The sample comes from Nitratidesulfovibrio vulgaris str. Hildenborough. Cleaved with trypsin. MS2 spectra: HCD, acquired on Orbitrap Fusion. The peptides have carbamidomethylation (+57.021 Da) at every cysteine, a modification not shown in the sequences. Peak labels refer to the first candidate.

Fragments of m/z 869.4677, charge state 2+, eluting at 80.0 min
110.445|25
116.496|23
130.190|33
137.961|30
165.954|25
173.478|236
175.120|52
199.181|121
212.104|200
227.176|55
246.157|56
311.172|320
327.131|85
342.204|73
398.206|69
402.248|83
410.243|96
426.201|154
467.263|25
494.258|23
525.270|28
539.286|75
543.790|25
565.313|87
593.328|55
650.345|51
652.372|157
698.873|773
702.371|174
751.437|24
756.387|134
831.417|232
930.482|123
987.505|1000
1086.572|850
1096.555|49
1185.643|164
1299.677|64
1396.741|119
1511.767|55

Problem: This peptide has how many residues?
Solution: Number of residues: 16.

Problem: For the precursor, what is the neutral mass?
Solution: Take the m/z, subtract 1.00728, multiply what remains by 2, and you get 1736.921 Da.

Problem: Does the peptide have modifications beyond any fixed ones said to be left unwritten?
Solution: No modifications to list.

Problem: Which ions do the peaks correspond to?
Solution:
* 175.120 = y1 +R
* 246.157 = y2 +A
* 402.248 = y4 +GV
* 565.313 = y5 +Y
* 702.371 = y6 +H
* 831.417 = y7 +E
* 930.482 = y8 +V
* 987.505 = y9 +G
* 494.258 = y9^2
* 1086.572 = y10 +V
* 543.790 = y10^2
* 1185.643 = y11 +V
* 593.328 = y11^2
* 1299.677 = y12 +N
* 650.345 = y12^2
* 1396.741 = y13 +P
* 698.873 = y13^2
* 1511.767 = y14 +D
* 756.387 = y14^2
* 227.176 = b2 +IL
* 342.204 = b3 +D
* 652.372 = b6 +PNV
* 751.437 = b7 +V
* 199.181 = a2
* 212.104 = internal PN
* 311.172 = internal PNV
* 327.131 = internal DPN
* 410.243 = internal PNVV
* 426.201 = internal DPNV
* 467.263 = internal PNVVG

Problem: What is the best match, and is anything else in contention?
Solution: ILDPNVVGVEHYGVAR
Conf.: 99%

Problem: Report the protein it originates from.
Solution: ATP synthase subunit beta (atpD, Q72E04), residues 351 to 366.

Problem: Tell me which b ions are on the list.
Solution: b2, b3, b6 and b7.

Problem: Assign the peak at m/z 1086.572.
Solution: Ion: y10. m/z: 1086.572. Corresponds to the last 10 residues (VGVEHYGVAR), charge 1+.

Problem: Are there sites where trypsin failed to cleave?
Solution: None were missed.